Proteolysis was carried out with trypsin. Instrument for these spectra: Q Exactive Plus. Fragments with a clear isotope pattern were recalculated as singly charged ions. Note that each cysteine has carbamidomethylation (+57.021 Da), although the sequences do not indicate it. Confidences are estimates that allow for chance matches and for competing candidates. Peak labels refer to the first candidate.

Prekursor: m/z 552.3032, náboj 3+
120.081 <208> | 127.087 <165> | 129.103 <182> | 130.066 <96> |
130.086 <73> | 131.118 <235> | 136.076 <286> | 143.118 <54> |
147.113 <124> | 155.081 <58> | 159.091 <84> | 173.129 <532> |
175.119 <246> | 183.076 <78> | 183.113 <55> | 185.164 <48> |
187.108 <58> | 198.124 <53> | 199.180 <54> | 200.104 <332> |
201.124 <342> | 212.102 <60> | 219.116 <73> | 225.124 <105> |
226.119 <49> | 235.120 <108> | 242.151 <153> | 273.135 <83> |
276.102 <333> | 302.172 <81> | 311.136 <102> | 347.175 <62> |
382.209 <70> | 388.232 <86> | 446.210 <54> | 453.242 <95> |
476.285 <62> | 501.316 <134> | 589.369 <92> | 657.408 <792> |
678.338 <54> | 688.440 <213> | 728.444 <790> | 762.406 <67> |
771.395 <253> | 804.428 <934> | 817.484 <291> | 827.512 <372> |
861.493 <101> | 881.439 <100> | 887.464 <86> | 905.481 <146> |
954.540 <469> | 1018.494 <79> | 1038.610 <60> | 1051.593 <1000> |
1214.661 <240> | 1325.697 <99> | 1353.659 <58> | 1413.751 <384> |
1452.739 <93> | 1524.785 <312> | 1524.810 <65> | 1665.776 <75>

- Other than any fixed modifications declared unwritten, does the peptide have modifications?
  Modifications to report: none.

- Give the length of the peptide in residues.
  It has 14 residues.

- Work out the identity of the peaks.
  136.076 is Imm-Y; 175.119 is y1; 225.124 is b2-NH3; 242.151 is b2; 302.172 is TTV internal; 476.285 is y4; 589.369 is y5; 688.440 is y6; 762.406 is y13-H2O^2; 817.484 is y7; 954.540 is y8; 1051.593 is y9; 1214.661 is y10; 1325.697 is y11-NH3; 1413.751 is y12; 1524.785 is y13-NH3

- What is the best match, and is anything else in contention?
  IQAQYPHEVITTVR
Estimated confidence: secure, 99%

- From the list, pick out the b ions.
  b2.

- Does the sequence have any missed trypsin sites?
  No missed cleavages.

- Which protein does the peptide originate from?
  Two-component system response regulator PhoP (phoP, A0A7H8UHY2), residues 201 to 214.